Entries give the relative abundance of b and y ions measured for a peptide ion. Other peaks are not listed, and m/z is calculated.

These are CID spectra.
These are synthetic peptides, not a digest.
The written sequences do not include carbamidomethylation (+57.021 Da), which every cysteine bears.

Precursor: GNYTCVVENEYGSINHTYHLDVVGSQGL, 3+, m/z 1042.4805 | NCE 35
mz: 317.182, int: 25 = y3
mz: 404.214, int: 7 = y4
mz: 436.183, int: 47 = b4
mz: 461.235, int: 10 = y5
mz: 560.304, int: 70 = y6
mz: 659.372, int: 34 = y7
mz: 695.282, int: 37 = b6
mz: 713.360, int: 28 = y13^2+
mz: 774.399, int: 33 = y8
mz: 794.350, int: 90 = b7
mz: 826.923, int: 90 = y15^2+
mz: 870.439, int: 70 = y16^2+
mz: 887.483, int: 65 = y9
mz: 919.394, int: 33 = b16^2+
mz: 923.393, int: 67 = b8
mz: 980.482, int: 278 = y18^2+
mz: 1024.542, int: 999 = y10
mz: 1037.436, int: 22 = b9
mz: 1119.979, int: 31 = b19^2+
mz: 1166.478, int: 219 = b10
mz: 1166.546, int: 219 = y21^2+
mz: 1176.521, int: 38 = b20^2+
mz: 1265.614, int: 123 = y23^2+
mz: 1283.569, int: 67 = b22^2+
mz: 1288.653, int: 8 = y12
mz: 1329.542, int: 13 = b11
mz: 1361.614, int: 52 = b24^2+
mz: 1425.712, int: 26 = y13
mz: 1469.159, int: 57 = b26^2+
mz: 1477.685, int: 138 = y26^2+
mz: 1534.706, int: 20 = y27^2+
mz: 1539.755, int: 42 = y14
mz: 1586.679, int: 23 = b14
mz: 1652.839, int: 11 = y15

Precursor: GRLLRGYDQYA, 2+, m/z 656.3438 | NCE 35
mz: 214.130, int: 8 = b2
mz: 253.118, int: 9 = y2
mz: 298.703, int: 13 = b5^2+
mz: 327.214, int: 12 = b3
mz: 381.177, int: 10 = y3
mz: 408.746, int: 12 = b7^2+
mz: 436.698, int: 7 = y7^2+
mz: 440.298, int: 12 = b4
mz: 466.259, int: 999 = b8^2+
mz: 493.241, int: 1 = y8^2+
mz: 496.204, int: 2 = y4
mz: 530.288, int: 53 = b9^2+
mz: 596.399, int: 18 = b5
mz: 611.820, int: 71 = b10^2+
mz: 627.833, int: 5 = y10^2+
mz: 716.289, int: 3 = y6
mz: 816.484, int: 5 = b7
mz: 872.390, int: 5 = y7
mz: 931.511, int: 32 = b8
mz: 985.474, int: 13 = y8
mz: 1098.558, int: 30 = y9

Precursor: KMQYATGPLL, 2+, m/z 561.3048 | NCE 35
mz: 245.186, int: 519 = y2
mz: 260.143, int: 67 = b2
mz: 342.239, int: 7 = y3
mz: 362.178, int: 8 = b6^2+
mz: 388.201, int: 15 = b3
mz: 399.260, int: 24 = y4
mz: 439.215, int: 150 = b8^2+
mz: 495.758, int: 999 = b9^2+
mz: 500.308, int: 28 = y5
mz: 571.345, int: 11 = y6
mz: 622.302, int: 25 = b5
mz: 723.349, int: 27 = b6
mz: 734.408, int: 35 = y7
mz: 780.371, int: 13 = b7
mz: 862.467, int: 180 = y8
mz: 877.424, int: 719 = b8
mz: 990.508, int: 249 = b9
mz: 993.507, int: 195 = y9

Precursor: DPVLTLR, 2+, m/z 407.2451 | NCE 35
mz: 175.119, int: 30 = y1
mz: 213.087, int: 202 = b2
mz: 251.671, int: 3 = y4^2+
mz: 288.203, int: 74 = y2
mz: 301.205, int: 120 = y5^2+
mz: 312.155, int: 639 = b3
mz: 349.732, int: 198 = y6^2+
mz: 389.251, int: 884 = y3
mz: 425.239, int: 314 = b4
mz: 502.335, int: 999 = y4
mz: 526.287, int: 52 = b5
mz: 601.403, int: 371 = y5
mz: 639.371, int: 13 = b6
mz: 698.456, int: 1 = y6

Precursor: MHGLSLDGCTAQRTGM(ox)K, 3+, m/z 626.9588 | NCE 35
mz: 269.107, int: 201 = b2
mz: 294.148, int: 2 = y2
mz: 304.663, int: 2 = y5^2+
mz: 320.168, int: 1 = b6^2+
mz: 326.128, int: 30 = b3
mz: 351.170, int: 6 = y3
mz: 368.692, int: 3 = y6^2+
mz: 404.211, int: 5 = y7^2+
mz: 406.192, int: 4 = b8^2+
mz: 439.212, int: 29 = b4
mz: 452.217, int: 10 = y4
mz: 454.735, int: 6 = y8^2+
mz: 486.207, int: 4 = b9^2+
mz: 526.244, int: 12 = b5
mz: 534.750, int: 19 = y9^2+
mz: 563.261, int: 125 = y10^2+
mz: 572.250, int: 7 = b11^2+
mz: 608.318, int: 32 = y5
mz: 620.774, int: 46 = y11^2+
mz: 636.279, int: 4 = b12^2+
mz: 639.328, int: 6 = b6
mz: 677.316, int: 30 = y12^2+
mz: 714.330, int: 5 = b13^2+
mz: 720.832, int: 131 = y13^2+
mz: 736.377, int: 18 = y6
mz: 754.355, int: 35 = b7
mz: 764.853, int: 4 = b14^2+
mz: 777.374, int: 58 = y14^2+
mz: 793.364, int: 6 = b15^2+
mz: 805.885, int: 999 = y15^2+
mz: 811.377, int: 10 = b8
mz: 866.882, int: 27 = b16^2+
mz: 874.414, int: 102 = y16^2+
mz: 908.462, int: 5 = y8
mz: 971.407, int: 5 = b9
mz: 1068.492, int: 1 = y9
mz: 1072.455, int: 1 = b10
mz: 1125.514, int: 7 = y10
mz: 1143.492, int: 1 = b11
mz: 1240.541, int: 2 = y11
mz: 1271.551, int: 1 = b12
mz: 1353.625, int: 1 = y12

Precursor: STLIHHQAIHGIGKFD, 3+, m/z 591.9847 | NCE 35
mz: 189.087, int: 15 = b2
mz: 233.618, int: 6 = y4^2+
mz: 281.113, int: 149 = y2
mz: 290.160, int: 11 = y5^2+
mz: 302.171, int: 94 = b3
mz: 345.190, int: 7 = b6^2+
mz: 387.201, int: 348 = y7^2+
mz: 409.208, int: 70 = y3
mz: 409.219, int: 70 = b7^2+
mz: 415.255, int: 62 = b4
mz: 443.743, int: 83 = y8^2+
mz: 444.738, int: 232 = b8^2+
mz: 466.230, int: 100 = y4
mz: 479.261, int: 168 = y9^2+
mz: 501.280, int: 118 = b9^2+
mz: 543.291, int: 136 = y10^2+
mz: 552.314, int: 174 = b5
mz: 569.809, int: 547 = b10^2+
mz: 579.314, int: 90 = y5
mz: 598.320, int: 78 = b11^2+
mz: 611.820, int: 411 = y11^2+
mz: 636.335, int: 444 = y6
mz: 654.862, int: 119 = b12^2+
mz: 680.349, int: 999 = y12^2+
mz: 683.373, int: 84 = b13^2+
mz: 689.373, int: 56 = b6
mz: 736.891, int: 325 = y13^2+
mz: 747.420, int: 530 = b14^2+
mz: 773.394, int: 259 = y7
mz: 793.434, int: 322 = y14^2+
mz: 817.432, int: 49 = b7
mz: 820.955, int: 11 = b15^2+
mz: 886.478, int: 44 = y8
mz: 888.469, int: 109 = b8
mz: 957.515, int: 59 = y9
mz: 1001.553, int: 270 = b9
mz: 1085.574, int: 18 = y10
mz: 1138.612, int: 15 = b10
mz: 1222.633, int: 24 = y11
mz: 1308.717, int: 1 = b12
mz: 1359.692, int: 4 = y12
mz: 1365.739, int: 2 = b13

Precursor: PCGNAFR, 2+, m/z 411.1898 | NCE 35
mz: 175.119, int: 188 = y1
mz: 254.137, int: 20 = y4^2+
mz: 258.091, int: 334 = b2
mz: 315.112, int: 53 = b3
mz: 322.187, int: 125 = y2
mz: 362.663, int: 119 = y6^2+
mz: 393.224, int: 430 = y3
mz: 429.155, int: 47 = b4
mz: 500.192, int: 35 = b5
mz: 507.267, int: 76 = y4
mz: 564.289, int: 999 = y5
mz: 647.261, int: 35 = b6
mz: 724.320, int: 559 = y6